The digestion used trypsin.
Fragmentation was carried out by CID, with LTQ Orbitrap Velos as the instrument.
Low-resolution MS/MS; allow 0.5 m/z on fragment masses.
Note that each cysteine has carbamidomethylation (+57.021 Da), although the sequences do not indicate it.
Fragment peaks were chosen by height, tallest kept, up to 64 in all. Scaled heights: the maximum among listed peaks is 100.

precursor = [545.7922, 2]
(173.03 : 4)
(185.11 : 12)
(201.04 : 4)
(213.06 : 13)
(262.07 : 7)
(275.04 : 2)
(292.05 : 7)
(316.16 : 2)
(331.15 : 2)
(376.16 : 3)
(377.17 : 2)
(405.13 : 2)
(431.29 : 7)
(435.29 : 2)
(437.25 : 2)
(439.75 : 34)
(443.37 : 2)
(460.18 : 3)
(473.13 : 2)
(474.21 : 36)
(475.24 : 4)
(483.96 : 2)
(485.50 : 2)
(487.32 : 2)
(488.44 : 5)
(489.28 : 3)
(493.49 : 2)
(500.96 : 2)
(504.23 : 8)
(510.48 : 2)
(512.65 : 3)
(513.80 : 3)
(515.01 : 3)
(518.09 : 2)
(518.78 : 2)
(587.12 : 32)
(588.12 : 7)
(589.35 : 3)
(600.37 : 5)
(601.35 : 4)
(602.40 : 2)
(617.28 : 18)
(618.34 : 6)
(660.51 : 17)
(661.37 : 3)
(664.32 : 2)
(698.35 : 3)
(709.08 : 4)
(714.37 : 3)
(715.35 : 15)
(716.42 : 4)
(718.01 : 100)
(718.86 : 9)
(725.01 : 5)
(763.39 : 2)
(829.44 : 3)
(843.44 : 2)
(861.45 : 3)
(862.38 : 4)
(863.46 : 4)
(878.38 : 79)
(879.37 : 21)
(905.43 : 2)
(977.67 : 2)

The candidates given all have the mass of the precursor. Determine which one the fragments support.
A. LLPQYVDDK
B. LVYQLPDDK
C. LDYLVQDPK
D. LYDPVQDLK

B, that is, LVYQLPDDK. The counts of b and y ions that match are 6 for A, 15 for B, 5 for C and 5 for D.

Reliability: 99%
Peaks accounted for: 185.11 (a2) | 213.06 (b2) | 262.07 (y2) | 376.16 (b3) | 439.75 (y7^2) | 474.21 (y4) | 475.24 (y4 iso1) | 504.23 (b4) | 587.12 (y5) | 588.12 (y5 iso1) | 600.37 (b5-NH3) | 617.28 (b5) | 618.34 (b5 iso1) | 698.35 (y6-NH3) | 714.37 (b6) | 715.35 (y6) | 716.42 (y6 iso1) | 829.44 (b7) | 878.38 (y7) | 879.37 (y7 iso1)